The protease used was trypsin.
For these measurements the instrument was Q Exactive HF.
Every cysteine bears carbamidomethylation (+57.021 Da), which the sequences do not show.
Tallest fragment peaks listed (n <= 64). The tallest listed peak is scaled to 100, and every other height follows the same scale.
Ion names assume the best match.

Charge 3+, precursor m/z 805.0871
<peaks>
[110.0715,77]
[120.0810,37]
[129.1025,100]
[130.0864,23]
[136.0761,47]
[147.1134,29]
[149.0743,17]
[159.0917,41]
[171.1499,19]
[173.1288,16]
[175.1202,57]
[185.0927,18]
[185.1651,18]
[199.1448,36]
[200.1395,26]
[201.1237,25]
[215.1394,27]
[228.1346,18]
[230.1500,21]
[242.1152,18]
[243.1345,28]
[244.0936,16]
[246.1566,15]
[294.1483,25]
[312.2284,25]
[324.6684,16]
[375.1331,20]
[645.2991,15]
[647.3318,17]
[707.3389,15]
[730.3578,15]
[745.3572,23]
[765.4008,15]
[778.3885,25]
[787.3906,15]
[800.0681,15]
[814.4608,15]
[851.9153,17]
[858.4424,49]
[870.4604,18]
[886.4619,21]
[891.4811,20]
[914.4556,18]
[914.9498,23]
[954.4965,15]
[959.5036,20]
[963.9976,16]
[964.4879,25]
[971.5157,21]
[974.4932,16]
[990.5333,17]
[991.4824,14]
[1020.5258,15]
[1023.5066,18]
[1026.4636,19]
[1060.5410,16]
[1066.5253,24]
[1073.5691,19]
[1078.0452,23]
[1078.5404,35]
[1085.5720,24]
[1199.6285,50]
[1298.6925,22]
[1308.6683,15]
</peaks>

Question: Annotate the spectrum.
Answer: [(147.1134, "y1"), (294.1483, "y2"), (645.2991, "y5"), (886.4619, "y7"), (1023.5066, "y8"), (243.1345, "b2"), (707.3389, "b6"), (778.3885, "b7"), (891.4811, "b8"), (990.5333, "b9"), (1060.5410, "b18 2+"), (129.1025, "y1-H2O"), (130.0864, "y1-NH3"), (230.1500, "y2-CH4SO"), (959.5036, "y8-CH4SO"), (1073.5691, "b10-H2O"), (215.1394, "a2"), (110.0715, "imm(H)"), (159.0917, "imm(W)")]

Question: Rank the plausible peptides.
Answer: LEAQHQALVTLWHQLHVDM(ox)K
ID confidence: confident, 99%

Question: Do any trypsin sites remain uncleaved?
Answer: None.